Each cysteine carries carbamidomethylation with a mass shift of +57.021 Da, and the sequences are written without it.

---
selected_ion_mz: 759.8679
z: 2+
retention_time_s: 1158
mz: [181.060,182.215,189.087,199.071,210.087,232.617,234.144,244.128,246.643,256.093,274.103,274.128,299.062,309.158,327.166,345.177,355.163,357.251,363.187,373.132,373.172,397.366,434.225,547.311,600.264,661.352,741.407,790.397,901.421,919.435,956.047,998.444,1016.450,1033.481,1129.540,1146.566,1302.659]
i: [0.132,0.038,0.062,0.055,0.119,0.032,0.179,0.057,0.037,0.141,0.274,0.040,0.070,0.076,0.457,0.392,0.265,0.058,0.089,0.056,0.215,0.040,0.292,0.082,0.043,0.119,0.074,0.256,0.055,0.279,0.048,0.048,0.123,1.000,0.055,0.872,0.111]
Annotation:
189.087  a2+
199.071  b2-H2O+
234.144  y2+
244.128  int(SGV)
256.093  b3-H2O+
274.103  b3+
345.177  y3-H2O+
355.163  b4-H2O+
363.187  y3+
373.172  b4+
434.225  y4+
547.311  y5+
661.352  y6+
790.397  y7+
901.421  y8-H2O+
919.435  y8+
1016.450  y9-NH3+
1033.481  y9+
1129.540  y10-NH3+
1146.566  y10+
1302.659  y12+
Interpretation: ESGVINEENIAESK
Confidence in the match: 99%
Alternative assignments: nothing close
Modified residues: none | Intensity explained: 78% | Bond coverage: 11 of 13 | Observed mass: 1517.721 Da

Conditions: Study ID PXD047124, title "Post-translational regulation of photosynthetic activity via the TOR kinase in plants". Sample: Nicotiana benthamiana. Experimental condition: material: leaf; treatment: biotin labelling; extract: streptavidin enrichment of biotinylated proteins. Digest: trypsin. Acquisition: HCD on Q Exactive.